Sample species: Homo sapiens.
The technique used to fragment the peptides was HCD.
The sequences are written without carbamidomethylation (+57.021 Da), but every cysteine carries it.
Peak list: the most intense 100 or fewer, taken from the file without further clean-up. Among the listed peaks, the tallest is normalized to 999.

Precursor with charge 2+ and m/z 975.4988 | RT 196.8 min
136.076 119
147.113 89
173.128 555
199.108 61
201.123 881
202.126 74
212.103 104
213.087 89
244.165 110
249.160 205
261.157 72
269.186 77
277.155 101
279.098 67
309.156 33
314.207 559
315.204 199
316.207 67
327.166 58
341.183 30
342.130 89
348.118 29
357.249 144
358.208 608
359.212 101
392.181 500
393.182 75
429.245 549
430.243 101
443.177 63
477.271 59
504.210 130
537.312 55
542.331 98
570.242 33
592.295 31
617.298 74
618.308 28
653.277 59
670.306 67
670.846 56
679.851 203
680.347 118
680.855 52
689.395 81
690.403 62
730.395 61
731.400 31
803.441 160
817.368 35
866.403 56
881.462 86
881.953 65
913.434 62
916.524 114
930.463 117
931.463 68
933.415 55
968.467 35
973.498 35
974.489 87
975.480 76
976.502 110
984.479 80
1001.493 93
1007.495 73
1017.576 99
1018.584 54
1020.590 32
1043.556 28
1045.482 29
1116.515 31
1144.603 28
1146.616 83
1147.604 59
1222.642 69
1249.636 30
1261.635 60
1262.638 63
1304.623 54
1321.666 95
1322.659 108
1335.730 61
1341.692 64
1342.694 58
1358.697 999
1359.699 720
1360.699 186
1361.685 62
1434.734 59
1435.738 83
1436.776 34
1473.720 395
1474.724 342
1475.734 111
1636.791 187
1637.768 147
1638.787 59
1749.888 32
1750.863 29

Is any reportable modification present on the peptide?
The answer is no.

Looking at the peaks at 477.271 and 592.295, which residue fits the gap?
Spacing 115.024 -> aspartate (D), residue mass 115.027.

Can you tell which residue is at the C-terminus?
The residue is lysine (K).

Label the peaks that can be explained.
136.076  imm. Y
147.113  y1
173.128  a2
201.123  b2
202.126  b2 13C
212.103  int PN
213.087  int DP
249.160  int LY-CO
261.157  y2
277.155  int LY
279.098  int YD
314.207  b3
341.183  y3-NH3
342.130  int PDE
358.208  y3
359.212  y3 13C
392.181  int LYD
393.182  int LYD 13C
429.245  y4
443.177  int PDET
477.271  b4
542.331  y5
592.295  b5
670.306  int PDETLN
670.846  y12-H2O++
679.851  y12++
680.347  y12++ 13C
689.395  y6
690.403  y6 13C
803.441  y7
916.524  y8
933.415  b8
1017.576  y9
1018.584  y9 13C
1146.616  y10
1261.635  y11
1262.638  y11 13C
1358.697  y12
1359.699  y12 13C
1360.699  y12 13C2
1473.720  y13
1474.724  y13 13C
1475.734  y13 13C2
1636.791  y14

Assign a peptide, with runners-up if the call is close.
1. SILYDPDETLNFIAPNK - 0.99

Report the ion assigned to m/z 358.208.
That's y3 at m/z 358.208, in other words the last 3 residues (PNK), charge 1+.

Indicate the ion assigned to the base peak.
It is y12 at m/z 1358.697: the last 12 residues (PDETLNFIAPNK), charge 1+.

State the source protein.
Engulfment and cell motility protein 2 (ELMO2, Q96JJ3), residues 636 to 652.